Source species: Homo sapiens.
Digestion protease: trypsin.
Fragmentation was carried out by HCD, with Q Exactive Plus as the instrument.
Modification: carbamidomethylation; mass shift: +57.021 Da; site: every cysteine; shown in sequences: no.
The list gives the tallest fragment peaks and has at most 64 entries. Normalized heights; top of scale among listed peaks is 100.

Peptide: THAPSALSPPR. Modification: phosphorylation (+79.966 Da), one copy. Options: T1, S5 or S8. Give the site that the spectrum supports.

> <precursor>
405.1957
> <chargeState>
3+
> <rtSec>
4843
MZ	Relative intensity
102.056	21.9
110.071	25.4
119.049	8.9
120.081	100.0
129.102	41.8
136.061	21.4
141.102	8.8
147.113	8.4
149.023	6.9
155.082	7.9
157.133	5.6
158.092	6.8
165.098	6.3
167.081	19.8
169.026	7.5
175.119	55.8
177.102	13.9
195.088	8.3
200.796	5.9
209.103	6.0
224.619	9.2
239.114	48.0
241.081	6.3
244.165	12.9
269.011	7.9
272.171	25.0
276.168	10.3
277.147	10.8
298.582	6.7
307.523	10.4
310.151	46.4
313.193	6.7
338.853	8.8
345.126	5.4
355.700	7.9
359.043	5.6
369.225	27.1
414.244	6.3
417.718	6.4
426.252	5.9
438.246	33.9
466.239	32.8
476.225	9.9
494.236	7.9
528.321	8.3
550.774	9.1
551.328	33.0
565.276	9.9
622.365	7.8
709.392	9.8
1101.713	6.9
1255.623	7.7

The modified site is S8, giving THAPSALS[+79.9663]PPR. With the modification on S8 there is a fit to b5 at 494.236 and b6 at 565.276; with it on S5 there is not. S8 accounts for b2 at 239.114, b3 at 310.151 and b6 at 565.276, which T1 cannot do.

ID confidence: 99%
Peak assignments:
y1	175.119
y2	272.171
y3	369.225
b2	239.114
b3	310.151
b5	494.236
b6	565.276
y1-NH3	158.092
y4-H3PO4	438.246
y5-H3PO4	551.328
y5-H3PO4++	276.168
y6-H3PO4	622.365
b5-H2O	476.225
a5	466.239
int HA	209.103
immonium H	110.071